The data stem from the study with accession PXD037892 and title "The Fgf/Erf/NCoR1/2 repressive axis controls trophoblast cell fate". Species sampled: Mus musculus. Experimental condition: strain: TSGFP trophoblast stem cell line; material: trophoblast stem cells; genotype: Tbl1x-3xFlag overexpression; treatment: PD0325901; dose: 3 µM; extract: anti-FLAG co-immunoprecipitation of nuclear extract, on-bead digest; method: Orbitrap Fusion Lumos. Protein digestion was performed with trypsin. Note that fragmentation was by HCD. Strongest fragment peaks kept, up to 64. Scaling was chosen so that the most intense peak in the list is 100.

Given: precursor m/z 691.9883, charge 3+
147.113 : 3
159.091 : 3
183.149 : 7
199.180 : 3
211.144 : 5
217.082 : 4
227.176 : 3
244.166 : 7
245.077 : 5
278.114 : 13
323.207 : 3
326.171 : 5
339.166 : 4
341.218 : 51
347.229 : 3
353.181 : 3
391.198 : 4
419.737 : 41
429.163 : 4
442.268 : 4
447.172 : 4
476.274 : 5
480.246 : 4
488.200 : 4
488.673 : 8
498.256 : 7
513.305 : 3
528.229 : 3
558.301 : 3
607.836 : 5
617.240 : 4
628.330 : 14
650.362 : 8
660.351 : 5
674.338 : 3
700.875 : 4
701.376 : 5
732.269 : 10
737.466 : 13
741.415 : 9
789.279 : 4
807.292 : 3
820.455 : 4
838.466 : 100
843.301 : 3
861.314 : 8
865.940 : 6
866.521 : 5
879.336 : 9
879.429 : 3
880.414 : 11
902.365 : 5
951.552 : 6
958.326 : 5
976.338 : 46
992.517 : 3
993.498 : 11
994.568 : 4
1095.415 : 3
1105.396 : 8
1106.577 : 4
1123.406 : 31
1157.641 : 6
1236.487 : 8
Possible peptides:
1. DEKDEDEDFLPLDATPPK: very strong
Elemental formula: C90H136N20O36
Monoisotopic mass: 2072.9426 Da
Precursor error: +0.2 ppm
Share of listed intensity explained: 71%
Backbone bonds with an ion: 15 of 17
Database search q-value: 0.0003
Taxon: Mus musculus
Precursor neutral mass: 2072.943 Da
Termini: one end was not made by the enzyme
Residues whose order the peaks leave open: D1-E2, K3-D4
Peak identities: 147.113 y1, 183.149 internal LP-CO, 211.144 internal LP, 217.082 a2, 244.166 y2, 245.077 b2, 323.207 y3-H2O, 326.171 internal PLD, 341.218 y3, 419.737 y8²⁺, 442.268 y4, 476.274 y9²⁺, 488.200 b4, 488.673 b8²⁺, 498.256 internal PLDAT, 513.305 y5, 617.240 b5, 628.330 y6, 732.269 b6, 741.415 y7, 820.455 y8-H2O, 838.466 y8, 843.301 b7-H2O, 861.314 b7, 951.552 y9, 958.326 b8-H2O, 976.338 b8, 1095.415 a9, 1105.396 b9-H2O, 1123.406 b9, 1236.487 b10